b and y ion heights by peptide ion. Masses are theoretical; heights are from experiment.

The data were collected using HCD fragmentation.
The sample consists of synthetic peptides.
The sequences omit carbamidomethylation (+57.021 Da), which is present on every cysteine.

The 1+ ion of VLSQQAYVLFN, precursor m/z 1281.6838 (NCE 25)
280.129 2 y2+
393.213 4 y3+
428.250 3 b4+
492.282 3 y4+
556.309 13 b5+
627.346 35 b6+
655.345 8 y5+
790.409 79 b7+
854.441 8 y7+
889.478 100 b8+
1002.562 67 b9+
1069.531 3 y9+
1149.630 31 b10+

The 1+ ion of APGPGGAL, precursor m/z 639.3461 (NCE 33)
132.102 2 y1+
169.097 12 b2+
226.119 3 b3+
260.160 4 y3+
323.171 5 b4+
380.193 11 b5+
414.235 71 y5+
437.214 35 b6+
471.256 45 y6+
508.251 25 b7+
568.309 100 y7+

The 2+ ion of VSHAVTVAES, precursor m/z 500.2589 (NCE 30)
106.050 59 y1+
235.092 29 y2+
306.130 7 y3+
324.167 15 b3+
347.698 4 b7++
383.216 7 b8++
395.204 55 b4+
506.246 8 y5+
595.320 73 b6+
694.388 63 b7+
765.425 100 b8+
894.468 15 b9+